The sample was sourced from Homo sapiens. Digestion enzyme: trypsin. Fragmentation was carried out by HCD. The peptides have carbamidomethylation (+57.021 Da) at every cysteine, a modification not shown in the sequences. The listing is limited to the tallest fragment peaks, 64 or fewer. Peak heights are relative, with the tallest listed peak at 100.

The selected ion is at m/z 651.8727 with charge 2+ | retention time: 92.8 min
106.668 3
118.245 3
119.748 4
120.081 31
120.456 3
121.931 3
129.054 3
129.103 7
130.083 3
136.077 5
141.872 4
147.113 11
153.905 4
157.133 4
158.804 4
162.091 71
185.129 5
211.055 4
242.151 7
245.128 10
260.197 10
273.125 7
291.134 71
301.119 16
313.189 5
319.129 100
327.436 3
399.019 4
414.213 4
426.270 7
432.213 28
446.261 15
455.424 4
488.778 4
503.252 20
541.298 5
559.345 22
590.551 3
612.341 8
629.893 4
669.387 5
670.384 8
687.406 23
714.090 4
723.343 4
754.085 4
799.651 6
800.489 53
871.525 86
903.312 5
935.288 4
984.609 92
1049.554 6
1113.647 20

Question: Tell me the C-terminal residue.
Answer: Lysine [K].

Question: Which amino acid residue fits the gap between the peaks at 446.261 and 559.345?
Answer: It works out to 113.084, which fits leucine or isoleucine (L/I) (residue mass 113.084).

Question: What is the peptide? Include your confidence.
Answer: (ac)-FELALQLGELK
Estimated confidence: probable, 90%

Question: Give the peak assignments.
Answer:
147.11	y1
260.20	y2
446.26	y4
559.35	y5
687.41	y6
800.49	y7
871.53	y8
984.61	y9
1113.65	y10
319.13	b2
432.21	b3
503.25	b4
129.10	y1-H2O
669.39	y6-H2O
301.12	b2-H2O
162.09	a1
291.13	a2
157.13	LA-CO internal
185.13	LA internal
242.15	LQ internal
313.19	ALQ internal
426.27	LALQ internal
120.08	imm(F)

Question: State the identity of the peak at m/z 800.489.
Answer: m/z 800.489: y7, the last 7 residues (LQLGELK), charge 1+.

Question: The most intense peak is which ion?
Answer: The peak at m/z 319.129 is the ion b2, which here means the first 2 residues (FE), charge 1+.

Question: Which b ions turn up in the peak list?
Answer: b2, b3 and b4.